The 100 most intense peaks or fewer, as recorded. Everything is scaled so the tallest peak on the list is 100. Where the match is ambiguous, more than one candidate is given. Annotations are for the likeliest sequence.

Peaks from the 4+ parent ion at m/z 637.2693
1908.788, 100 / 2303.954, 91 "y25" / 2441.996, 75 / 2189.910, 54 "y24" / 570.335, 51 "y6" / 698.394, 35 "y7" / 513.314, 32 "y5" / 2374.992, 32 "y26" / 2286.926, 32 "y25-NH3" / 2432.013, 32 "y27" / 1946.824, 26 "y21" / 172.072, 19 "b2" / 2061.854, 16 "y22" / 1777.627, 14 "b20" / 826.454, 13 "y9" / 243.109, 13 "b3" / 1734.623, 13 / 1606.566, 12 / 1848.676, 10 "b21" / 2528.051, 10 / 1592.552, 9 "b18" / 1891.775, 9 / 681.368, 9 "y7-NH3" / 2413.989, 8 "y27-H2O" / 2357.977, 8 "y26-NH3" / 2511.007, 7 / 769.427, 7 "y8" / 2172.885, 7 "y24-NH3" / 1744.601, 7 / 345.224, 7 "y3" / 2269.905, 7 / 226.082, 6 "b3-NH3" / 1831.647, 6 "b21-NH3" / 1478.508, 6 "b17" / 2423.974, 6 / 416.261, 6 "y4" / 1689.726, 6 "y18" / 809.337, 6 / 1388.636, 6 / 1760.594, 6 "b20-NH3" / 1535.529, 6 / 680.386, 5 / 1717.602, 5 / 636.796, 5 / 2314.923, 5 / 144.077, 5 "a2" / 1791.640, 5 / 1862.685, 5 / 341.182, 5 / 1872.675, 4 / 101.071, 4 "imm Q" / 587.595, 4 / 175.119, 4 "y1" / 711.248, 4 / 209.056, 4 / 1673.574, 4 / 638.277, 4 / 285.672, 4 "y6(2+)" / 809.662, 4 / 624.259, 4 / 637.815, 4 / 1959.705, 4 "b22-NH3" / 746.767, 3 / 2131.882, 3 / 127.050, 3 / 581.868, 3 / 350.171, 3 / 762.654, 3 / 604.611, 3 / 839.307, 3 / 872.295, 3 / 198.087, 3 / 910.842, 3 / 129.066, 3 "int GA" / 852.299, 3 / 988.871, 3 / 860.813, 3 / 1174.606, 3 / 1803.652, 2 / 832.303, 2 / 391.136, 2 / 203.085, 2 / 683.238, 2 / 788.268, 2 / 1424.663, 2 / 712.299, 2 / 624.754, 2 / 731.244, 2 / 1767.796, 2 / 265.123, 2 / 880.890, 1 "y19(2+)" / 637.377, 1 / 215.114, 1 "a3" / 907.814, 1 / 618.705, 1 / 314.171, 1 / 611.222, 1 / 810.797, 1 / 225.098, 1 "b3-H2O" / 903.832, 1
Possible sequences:
#1 NGANGADGEAGEDGPAGNQGAQGPAGLR, carrying a calcium ion in place of two protons (+37.947 Da) at an undetermined site, probability 0.90
Observed mass: 2545.048 Da

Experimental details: This sample is of Exaiptasia diaphana origin. Proteolysis: trypsin. Processing: isotope clusters collapsed and converted to charge 1; other peaks left as measured.